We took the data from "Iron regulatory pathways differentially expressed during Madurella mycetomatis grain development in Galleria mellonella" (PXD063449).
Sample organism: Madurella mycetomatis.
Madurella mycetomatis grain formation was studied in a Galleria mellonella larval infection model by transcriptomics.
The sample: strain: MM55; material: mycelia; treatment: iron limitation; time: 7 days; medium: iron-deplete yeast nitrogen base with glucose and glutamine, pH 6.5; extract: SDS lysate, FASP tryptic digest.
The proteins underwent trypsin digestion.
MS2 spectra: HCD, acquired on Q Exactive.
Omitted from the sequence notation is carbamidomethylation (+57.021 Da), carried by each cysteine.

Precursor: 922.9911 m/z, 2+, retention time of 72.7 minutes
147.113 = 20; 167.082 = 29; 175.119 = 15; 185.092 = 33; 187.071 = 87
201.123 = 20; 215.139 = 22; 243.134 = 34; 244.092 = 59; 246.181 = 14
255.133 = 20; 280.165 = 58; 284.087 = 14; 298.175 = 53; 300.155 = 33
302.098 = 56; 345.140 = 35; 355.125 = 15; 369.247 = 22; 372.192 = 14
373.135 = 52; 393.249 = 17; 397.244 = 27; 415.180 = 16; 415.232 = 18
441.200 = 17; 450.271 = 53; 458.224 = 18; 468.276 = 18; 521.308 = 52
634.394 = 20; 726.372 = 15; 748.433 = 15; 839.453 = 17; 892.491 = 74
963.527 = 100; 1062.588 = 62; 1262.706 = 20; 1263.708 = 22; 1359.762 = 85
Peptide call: ADGELPSLVAGSNIAGFVK
ID confidence: 0.99
Modified residues: none
Calculated monoisotopic mass: 1843.9680 Da
Mass error: -0.2 ppm
Share of listed intensity explained: 87%
Backbone bonds with an ion: 15 of 18
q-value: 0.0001
Protein's organism: Madurella mycetomatis
Observed mass: 1843.968 Da
Order not shown by the fragments: A1-D2, S7-L8, G11-S12
Assigned peaks:
147.11  y1
246.18  y2
393.25  y3
450.27  y4
521.31  y5
634.39  y6
748.43  y7
892.49  y9
963.53  y10
1062.59  y11
1262.71  y13
1359.76  y14
187.07  b2
244.09  b3
373.14  b4
355.13  b4-H2O
345.14  a4
167.08  int. PS-H2O
185.09  int. PS
201.12  int. SL
215.14  int. EL-CO
243.13  int. EL
280.17  int. LPS-H2O
284.09  int. DGE-H2O
298.18  int. LPS
300.16  int. GEL
302.10  int. DGE
397.24  int. PSLV
415.18  int. DGEL
1263.71  y13 iso1